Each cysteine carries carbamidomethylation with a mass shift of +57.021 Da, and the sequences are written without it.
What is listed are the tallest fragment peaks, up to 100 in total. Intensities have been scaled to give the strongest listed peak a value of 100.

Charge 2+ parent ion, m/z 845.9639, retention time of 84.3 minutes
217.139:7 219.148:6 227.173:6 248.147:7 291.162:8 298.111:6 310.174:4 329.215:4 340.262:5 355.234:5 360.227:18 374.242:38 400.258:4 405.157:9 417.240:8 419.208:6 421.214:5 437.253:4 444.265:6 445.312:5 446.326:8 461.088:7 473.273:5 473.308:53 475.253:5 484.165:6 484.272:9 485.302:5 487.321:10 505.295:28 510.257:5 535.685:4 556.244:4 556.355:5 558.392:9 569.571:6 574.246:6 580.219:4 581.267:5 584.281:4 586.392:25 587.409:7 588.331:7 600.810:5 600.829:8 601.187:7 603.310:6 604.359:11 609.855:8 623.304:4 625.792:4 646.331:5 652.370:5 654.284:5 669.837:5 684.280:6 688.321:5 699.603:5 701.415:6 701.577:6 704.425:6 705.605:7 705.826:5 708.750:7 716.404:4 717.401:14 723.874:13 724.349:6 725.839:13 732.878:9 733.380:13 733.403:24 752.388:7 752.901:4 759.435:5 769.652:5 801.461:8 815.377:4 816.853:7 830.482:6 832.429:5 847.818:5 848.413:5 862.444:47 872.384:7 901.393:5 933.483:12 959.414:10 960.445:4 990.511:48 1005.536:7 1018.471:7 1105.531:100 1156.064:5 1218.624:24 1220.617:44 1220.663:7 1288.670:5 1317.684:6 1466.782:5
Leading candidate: LLFVIDGAEEVTLGSK (secure, 99%)
Elemental formula: C77H127N17O25
Theoretical neutral mass: 1689.9189 Da
Mass error: -3.3 ppm
Bond coverage: 11 of 15
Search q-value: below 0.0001
Protein's organism: Bos taurus
What each peak is:
291.162  y3 +GSK
505.295  y5 +TL
604.359  y6 +V
733.403  y7 +E
862.444  y8 +E
933.483  y9 +A
990.511  y10 +G
1105.531  y11 +D
1218.624  y12 +I
1317.684  y13 +V
732.878  y14++ +F
227.173  b2 +LL
374.242  b3 +F
473.308  b4 +V
586.392  b5 +I
701.415  b6 +D
600.810  y12-H2O++
723.874  y14-H2O++
445.312  a4
360.227  internal LFV
475.253  internal FVID
733.380  y14++ iso1

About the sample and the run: The biological source of the sample is Bos taurus. Conditions of this sample: strain: Holstein (donor dams); material: pooled embryos; setting: developed in vivo; time: 8-12 cell stage. enzyme=trypsin. The instrument used was timsTOF Pro.